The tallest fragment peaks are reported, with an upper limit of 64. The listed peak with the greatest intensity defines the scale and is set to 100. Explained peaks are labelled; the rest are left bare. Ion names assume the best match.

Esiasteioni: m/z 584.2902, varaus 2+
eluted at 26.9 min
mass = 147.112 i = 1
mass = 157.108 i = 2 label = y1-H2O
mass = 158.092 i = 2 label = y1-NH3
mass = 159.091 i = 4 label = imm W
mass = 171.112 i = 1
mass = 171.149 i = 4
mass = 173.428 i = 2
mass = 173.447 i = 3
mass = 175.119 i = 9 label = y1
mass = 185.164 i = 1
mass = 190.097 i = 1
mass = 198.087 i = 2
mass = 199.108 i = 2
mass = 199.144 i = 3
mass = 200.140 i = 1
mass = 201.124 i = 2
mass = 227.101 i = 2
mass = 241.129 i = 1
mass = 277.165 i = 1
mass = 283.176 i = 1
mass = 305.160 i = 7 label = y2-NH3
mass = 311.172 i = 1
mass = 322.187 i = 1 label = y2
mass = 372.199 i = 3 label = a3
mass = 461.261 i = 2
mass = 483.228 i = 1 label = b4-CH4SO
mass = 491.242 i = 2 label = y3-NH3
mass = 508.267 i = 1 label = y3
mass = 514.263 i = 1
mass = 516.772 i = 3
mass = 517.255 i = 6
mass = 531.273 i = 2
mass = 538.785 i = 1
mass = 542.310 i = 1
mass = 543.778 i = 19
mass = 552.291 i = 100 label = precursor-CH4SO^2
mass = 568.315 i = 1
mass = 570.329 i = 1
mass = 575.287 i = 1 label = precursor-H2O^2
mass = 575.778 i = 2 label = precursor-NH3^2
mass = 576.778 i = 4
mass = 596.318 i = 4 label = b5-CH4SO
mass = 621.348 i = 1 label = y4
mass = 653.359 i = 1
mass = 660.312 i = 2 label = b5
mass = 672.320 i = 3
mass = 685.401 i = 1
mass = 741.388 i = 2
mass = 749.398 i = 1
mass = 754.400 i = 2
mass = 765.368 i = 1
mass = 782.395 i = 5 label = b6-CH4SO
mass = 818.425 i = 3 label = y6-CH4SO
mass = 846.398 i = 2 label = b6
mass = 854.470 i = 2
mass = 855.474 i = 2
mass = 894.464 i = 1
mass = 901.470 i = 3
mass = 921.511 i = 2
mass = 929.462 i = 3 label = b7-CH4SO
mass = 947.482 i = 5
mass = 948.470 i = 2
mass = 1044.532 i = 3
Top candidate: RENM(ox)LWFR (high, 90%)
Modified residues: oxidation on M4
Elemental formula: C52H78N16O13S
Calculated mass: 1166.5655 Da
Mass error: +0.3 ppm
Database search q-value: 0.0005
Order not fixed by the main ion series: R1-M4

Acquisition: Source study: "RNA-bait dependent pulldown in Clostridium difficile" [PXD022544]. The sample under study is from Clostridioides difficile 630. RNA-binding proteins of Clostridium difficile strain 630 were captured from cell lysate with biotinylated bait RNAs on streptavidin beads and identified by mass spectrometry. Experimental condition: strain: 630; material: cell lysate; extract: RNA-bait pull-down eluate (streptavidin beads). Enzyme used for proteolysis: trypsin. The instrument was Orbitrap Fusion, and the fragmentation method was HCD.